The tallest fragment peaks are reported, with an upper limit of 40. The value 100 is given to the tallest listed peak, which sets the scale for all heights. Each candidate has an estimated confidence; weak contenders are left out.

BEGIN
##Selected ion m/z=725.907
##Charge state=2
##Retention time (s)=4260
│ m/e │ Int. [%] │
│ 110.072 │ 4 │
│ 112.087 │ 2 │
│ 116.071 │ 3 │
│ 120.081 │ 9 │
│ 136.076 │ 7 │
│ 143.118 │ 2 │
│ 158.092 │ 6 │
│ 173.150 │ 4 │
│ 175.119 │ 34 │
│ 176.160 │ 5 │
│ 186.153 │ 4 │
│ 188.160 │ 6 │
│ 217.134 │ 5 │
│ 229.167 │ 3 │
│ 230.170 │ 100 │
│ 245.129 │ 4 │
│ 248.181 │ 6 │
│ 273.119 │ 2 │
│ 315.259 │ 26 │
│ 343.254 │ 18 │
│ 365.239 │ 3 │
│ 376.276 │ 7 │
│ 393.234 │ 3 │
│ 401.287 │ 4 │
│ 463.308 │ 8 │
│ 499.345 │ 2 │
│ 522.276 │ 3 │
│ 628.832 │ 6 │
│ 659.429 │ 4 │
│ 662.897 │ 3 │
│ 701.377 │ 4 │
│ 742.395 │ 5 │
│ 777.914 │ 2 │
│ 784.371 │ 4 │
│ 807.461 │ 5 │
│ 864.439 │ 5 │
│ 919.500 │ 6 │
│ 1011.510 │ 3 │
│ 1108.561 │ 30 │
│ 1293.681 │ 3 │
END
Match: (tmt)-IPFYGPMAAVR
Estimated confidence: secure, 99%
Share of listed intensity explained: 72%
Bond coverage: 6 of 10
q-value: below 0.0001
Order not shown by the fragments: P6-V10
Identified fragments:
* 112.09 = immonium R-NH3
* 120.08 = immonium F
* 136.08 = immonium Y
* 158.09 = y1-NH3
* 175.12 = y1
* 217.13 = PF-CO internal
* 230.17 = cleaved tag
* 245.13 = PF internal
* 315.26 = a1
* 343.25 = b1
* 701.38 = y7
* 807.46 = b5
* 864.44 = y8
* 1011.51 = y9
* 1108.56 = y10

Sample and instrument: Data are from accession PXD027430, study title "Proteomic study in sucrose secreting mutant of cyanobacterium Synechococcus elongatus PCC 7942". Organism(s): Synechococcus elongatus PCC 7942 = FACHB-805. Proteomic analysis of a Synechococcus elongatus PCC 7942 strain engineered for inducible sucrose secretion, to see how sucrose export changes the proteome. Samples were TMT-labelled and pooled, so the single run holds several conditions mixed together. The sample: strain: PCC 7942. Cleavage enzyme: trypsin. The mass spectrometer was Q Exactive HF.